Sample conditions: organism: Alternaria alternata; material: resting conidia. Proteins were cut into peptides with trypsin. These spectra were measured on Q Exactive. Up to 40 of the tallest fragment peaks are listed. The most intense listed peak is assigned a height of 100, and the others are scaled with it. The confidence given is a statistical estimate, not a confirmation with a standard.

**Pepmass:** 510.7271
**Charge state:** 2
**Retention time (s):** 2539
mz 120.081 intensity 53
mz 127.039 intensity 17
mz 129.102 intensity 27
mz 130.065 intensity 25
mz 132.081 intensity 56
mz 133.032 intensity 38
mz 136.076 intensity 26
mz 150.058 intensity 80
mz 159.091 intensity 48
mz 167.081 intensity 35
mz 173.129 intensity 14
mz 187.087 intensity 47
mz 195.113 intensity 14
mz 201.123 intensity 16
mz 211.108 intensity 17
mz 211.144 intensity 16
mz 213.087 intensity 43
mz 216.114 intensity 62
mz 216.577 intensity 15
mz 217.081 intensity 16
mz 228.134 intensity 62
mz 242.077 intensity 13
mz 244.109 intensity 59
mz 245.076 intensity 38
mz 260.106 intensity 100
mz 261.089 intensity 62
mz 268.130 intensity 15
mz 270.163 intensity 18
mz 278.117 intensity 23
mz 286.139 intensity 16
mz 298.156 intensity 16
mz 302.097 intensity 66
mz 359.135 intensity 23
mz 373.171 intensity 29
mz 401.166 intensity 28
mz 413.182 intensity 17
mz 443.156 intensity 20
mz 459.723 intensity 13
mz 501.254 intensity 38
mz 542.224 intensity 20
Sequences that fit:
#1 GWDEGVVQM - 0.98
Chemical formula: C44H65N11O15S | Monoisotopic mass: 1019.4382 Da | Mass error: +1.4 ppm | Intensity explained: 43% | Cleavages seen: 4 of 8 | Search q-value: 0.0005 | Observed mass: 1019.440 Da | Cleavage: one end was not made by the enzyme | Order not shown by the fragments: G1-W2, E4-V7
Ions assigned: y1 (150.058); imm W (159.091); a2 (216.114); b2 (244.109); y2-H2O (260.106); y2-NH3 (261.089); int. EGV-H2O (268.130); y2 (278.117); int. EGV (286.139); int. DEG (302.097); b3 (359.135); int. DEGV (401.166)